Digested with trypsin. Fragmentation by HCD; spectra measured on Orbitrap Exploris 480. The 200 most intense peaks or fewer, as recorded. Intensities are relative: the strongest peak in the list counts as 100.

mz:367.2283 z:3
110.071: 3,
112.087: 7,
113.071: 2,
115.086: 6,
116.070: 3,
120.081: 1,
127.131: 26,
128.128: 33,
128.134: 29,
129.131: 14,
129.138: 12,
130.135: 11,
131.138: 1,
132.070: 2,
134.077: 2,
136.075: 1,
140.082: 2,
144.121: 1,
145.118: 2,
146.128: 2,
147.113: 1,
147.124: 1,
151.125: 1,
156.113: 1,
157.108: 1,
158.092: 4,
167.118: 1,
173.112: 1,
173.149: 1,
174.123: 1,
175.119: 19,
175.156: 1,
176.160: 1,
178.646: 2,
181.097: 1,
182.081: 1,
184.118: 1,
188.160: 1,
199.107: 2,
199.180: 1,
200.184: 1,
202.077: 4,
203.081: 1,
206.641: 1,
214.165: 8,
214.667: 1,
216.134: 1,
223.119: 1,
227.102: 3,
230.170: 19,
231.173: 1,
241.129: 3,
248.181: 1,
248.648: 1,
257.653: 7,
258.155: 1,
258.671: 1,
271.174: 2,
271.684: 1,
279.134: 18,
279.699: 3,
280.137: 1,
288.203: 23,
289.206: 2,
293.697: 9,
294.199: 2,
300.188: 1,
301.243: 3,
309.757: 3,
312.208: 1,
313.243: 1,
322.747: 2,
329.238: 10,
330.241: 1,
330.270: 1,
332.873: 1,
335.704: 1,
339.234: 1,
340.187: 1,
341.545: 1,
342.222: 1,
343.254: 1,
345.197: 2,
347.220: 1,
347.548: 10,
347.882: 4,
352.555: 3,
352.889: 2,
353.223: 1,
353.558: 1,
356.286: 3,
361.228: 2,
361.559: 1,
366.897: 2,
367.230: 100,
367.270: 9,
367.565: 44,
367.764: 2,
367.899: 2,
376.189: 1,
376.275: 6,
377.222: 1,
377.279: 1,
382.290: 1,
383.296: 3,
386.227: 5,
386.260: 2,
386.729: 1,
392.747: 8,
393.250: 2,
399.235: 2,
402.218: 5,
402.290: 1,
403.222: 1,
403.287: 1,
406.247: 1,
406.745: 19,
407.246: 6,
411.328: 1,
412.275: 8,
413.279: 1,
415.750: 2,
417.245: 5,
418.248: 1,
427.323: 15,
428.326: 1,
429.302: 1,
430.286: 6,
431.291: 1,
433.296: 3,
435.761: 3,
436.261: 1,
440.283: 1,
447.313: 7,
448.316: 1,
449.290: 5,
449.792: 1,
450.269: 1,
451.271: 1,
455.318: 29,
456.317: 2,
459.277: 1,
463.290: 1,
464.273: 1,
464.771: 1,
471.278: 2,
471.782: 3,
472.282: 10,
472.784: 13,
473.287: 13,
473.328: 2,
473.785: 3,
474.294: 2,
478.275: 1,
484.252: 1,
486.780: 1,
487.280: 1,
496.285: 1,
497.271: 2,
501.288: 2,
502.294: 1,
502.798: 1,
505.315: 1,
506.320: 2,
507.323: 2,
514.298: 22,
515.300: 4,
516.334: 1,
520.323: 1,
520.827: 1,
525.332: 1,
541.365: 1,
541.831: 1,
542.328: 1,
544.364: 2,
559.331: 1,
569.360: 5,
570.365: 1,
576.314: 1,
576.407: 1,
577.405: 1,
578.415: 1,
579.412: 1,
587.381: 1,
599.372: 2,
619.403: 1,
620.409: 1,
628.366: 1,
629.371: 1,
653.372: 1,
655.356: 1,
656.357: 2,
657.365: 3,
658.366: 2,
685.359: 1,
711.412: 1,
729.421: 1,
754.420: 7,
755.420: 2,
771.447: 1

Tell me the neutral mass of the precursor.
That works out to 1098.663 Da: (m/z − 1.00728) × 3.

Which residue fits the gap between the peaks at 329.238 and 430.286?
gap=101.048; residue=threonine (T); residue mass=101.048

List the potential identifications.
[TMT6plex]-VTRPEIR
Probability: 90%

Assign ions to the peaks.
y1 175.119, y2 288.203, y3 417.245, y4 514.298, y4++ 257.653, y5++ 335.704, y6 771.447, y6++ 386.227, b1 329.238, b2 430.286, b3++ 293.697, b4++ 342.222, b5++ 406.745, b6++ 463.290, y1-H2O 157.108, y1-NH3 158.092, y2-NH3 271.174, y3-H2O 399.235, y4-H2O 496.285, y4-NH3 497.271, y4-H2O++ 248.648, y5-NH3 653.372, y6-NH3 754.420, y6-H2O++ 377.222, b2-H2O 412.275, b3-NH3 569.360, a1 301.243, a2 402.290, precursor-H2O+++ 361.228, precursor+++ 367.230, int(PEI) 340.187, int(TRPE) 484.252, immonium R-NH3 112.087, intact tag 230.170, reporter 127.131, reporter 128.128, reporter 128.134, reporter 129.131, reporter 129.138, reporter 130.135, reporter 131.138, intact tag isotope 231.173, y4++ isotope 258.155, y2 isotope 289.206, b3++ isotope 294.199, b1 isotope 330.241, precursor-H2O+++ isotope 361.559, precursor+++ isotope 367.565, precursor+++ 2nd isotope 367.899, y6++ isotope 386.729, b5++ isotope 407.246, b2-H2O isotope 413.279, y3 isotope 418.248, b2 isotope 431.291, y4 isotope 515.300, b3-NH3 isotope 570.365, y6-NH3 isotope 755.420

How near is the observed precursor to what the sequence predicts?
By calculation the m/z is 367.2310, which means an error of -7.4 ppm.

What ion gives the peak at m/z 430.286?
The signal at m/z 430.286 corresponds to b2, namely the first 2 residues (VT), charge 1+.